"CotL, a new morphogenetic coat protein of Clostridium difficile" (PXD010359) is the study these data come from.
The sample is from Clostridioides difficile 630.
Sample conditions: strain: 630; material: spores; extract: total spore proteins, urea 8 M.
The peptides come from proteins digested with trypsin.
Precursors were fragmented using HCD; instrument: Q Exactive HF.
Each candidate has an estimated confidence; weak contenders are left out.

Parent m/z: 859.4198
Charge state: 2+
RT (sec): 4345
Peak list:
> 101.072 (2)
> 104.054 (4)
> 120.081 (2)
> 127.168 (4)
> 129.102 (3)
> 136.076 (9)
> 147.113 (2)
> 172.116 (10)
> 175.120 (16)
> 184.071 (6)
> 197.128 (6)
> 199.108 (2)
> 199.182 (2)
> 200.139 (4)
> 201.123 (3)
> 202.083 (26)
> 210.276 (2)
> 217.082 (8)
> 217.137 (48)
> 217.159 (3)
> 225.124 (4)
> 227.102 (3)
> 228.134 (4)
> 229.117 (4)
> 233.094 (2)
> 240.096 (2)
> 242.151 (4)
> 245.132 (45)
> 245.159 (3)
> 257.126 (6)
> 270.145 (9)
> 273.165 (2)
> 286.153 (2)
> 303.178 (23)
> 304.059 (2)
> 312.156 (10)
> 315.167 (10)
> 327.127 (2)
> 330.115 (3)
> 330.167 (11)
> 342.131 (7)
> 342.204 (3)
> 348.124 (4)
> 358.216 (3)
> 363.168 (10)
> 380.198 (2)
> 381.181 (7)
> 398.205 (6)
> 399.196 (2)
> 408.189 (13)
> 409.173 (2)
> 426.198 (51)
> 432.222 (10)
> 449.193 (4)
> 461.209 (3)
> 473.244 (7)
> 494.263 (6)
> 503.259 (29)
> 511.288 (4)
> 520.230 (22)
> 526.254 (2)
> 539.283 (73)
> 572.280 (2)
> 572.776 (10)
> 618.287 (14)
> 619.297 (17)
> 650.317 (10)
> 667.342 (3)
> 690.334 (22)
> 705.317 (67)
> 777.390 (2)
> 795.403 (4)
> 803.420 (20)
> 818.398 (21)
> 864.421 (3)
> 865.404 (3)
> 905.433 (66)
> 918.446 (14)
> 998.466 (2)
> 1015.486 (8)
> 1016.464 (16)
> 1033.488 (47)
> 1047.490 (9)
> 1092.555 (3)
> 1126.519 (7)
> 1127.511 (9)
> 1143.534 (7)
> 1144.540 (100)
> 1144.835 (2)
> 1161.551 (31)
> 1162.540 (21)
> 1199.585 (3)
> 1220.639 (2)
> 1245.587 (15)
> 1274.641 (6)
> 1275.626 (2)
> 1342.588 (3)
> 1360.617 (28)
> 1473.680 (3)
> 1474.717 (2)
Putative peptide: MLIDTPEDIAVAC[Carbamidomethyl]NR, 99%
Mods: carbamidomethylation on C13
Precursor mass error: +4.4 ppm
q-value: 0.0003
Source protein: Metallo-hydrolase/oxidoreductase (CD630_06920, Q189N7)
Protein positions: 48-62
Organism: Clostridioides difficile
Annotated peaks:
| m/z | ion |
|---|---|
| 1144.540 | y10 |
| 217.137 | a2 |
| 245.132 | b2 |
| 1360.617 | y12 |
| 520.230 | y4 |
| 690.334 | y6 |
| 803.420 | y7 |
| 619.297 | y5 |
| 175.120 | y1 |
| 1245.587 | y11 |
| 918.446 | y8 |
| 330.167 | internal IDT |
| 312.156 | internal IDT-H2O |
| 572.776 | y10^2 |
| 1047.490 | y9 |
| 1127.511 | y10-NH3 |
| 342.131 | internal PED |
| 473.244 | b4 |
| 242.151 | internal AVA |
| 104.054 | Imm-M |
| 449.193 | y3 |
| 342.204 | internal LID |
| 358.216 | b3 |
| 526.254 | internal PEDIA |